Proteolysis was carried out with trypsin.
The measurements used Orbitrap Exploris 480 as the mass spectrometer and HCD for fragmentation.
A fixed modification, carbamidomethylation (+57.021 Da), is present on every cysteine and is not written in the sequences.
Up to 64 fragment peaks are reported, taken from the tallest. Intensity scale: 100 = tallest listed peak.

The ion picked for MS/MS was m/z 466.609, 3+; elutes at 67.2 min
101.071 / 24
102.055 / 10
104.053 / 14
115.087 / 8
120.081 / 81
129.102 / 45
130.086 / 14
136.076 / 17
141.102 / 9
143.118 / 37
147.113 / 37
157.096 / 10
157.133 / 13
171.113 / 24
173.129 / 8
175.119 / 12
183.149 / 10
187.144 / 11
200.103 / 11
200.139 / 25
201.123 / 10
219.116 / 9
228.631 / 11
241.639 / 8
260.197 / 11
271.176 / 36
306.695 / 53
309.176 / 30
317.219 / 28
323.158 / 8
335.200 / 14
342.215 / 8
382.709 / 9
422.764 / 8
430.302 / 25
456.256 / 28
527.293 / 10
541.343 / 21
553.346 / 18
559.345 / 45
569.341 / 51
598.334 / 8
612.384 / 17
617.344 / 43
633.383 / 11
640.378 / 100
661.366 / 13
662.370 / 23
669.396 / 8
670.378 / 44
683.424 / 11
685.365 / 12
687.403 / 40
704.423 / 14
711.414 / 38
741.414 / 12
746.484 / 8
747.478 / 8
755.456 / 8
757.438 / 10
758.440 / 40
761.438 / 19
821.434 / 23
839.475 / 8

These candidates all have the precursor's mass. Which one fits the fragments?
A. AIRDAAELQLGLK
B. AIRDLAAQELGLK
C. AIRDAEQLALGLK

B fits best. Matches (b and y ions) = 8 for A, 13 for B and 7 for C.

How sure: 0.99
What each peak is: 101.071 (Imm-Q) | 102.055 (Imm-E) | 129.102 (y1-18) | 130.086 (y1-17) | 143.118 (internal-LG-28) | 147.113 (y1) | 157.133 (a2) | 171.113 (internal-LG) | 200.103 (internal-AQ) | 228.631 (b4^2) | 260.197 (y2) | 317.219 (y3) | 335.200 (y6-18^2) | 430.302 (y4) | 456.256 (b4) | 541.343 (a5) | 559.345 (y5) | 569.341 (b5) | 612.384 (a6) | 640.378 (b6) | 669.396 (y6-18) | 670.378 (y6-17) | 683.424 (a7) | 687.403 (y6) | 711.414 (b7) | 741.414 (y7-17) | 758.440 (y7) | 839.475 (b8)